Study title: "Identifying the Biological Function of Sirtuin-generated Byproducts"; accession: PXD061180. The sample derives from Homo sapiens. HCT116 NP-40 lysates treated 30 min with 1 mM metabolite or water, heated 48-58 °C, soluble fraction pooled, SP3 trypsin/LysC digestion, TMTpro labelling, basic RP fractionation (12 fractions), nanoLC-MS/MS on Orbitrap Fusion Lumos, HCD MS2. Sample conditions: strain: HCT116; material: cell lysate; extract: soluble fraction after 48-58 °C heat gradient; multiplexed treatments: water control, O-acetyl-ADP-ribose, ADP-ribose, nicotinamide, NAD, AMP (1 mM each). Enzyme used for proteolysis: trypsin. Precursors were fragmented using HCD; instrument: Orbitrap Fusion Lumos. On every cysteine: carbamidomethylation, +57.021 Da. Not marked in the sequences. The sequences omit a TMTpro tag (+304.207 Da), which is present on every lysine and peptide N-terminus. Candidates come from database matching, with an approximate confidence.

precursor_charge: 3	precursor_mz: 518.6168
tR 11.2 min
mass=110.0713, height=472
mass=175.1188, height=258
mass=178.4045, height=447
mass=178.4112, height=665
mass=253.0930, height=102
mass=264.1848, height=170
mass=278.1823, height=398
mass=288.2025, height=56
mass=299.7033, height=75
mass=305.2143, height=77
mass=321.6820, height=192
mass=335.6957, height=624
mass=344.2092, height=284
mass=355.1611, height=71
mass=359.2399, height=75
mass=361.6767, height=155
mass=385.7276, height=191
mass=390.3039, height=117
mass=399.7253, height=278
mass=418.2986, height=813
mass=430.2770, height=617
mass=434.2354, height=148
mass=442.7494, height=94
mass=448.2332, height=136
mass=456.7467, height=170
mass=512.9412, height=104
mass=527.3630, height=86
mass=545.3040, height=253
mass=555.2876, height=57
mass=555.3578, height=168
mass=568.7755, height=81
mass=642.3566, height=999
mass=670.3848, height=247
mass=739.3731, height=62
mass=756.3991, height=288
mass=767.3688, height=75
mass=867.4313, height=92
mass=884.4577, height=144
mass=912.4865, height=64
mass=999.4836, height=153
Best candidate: LHDQNPDAALR (near certain)
Error: +0.2 ppm
Backbone bonds with an ion: 10 of 10
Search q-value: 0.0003
Protein's organism: Homo sapiens
Order not fixed by the main ion series: none
What each peak is: imm. H = 110.0713, y1 = 175.1188, int HD = 253.0930, b2²⁺ = 278.1823, y2 = 288.2025, intact tag = 305.2143, y6²⁺ = 321.6820, b3²⁺ = 335.6957, int PDAA = 355.1611, y3 = 359.2399, a1 = 390.3039, b4²⁺ = 399.7253, b1 = 418.2986, y4 = 430.2770, b5-NH3²⁺ = 448.2332, b5²⁺ = 456.7467, parent-NH3³⁺ = 512.9412, a2 = 527.3630, y5 = 545.3040, b2 = 555.3578, y10²⁺ = 568.7755, y6 = 642.3566, b3 = 670.3848, y7-NH3 = 739.3731, y7 = 756.3991, y8-NH3 = 867.4313, y8 = 884.4577, b5 = 912.4865, y9 = 999.4836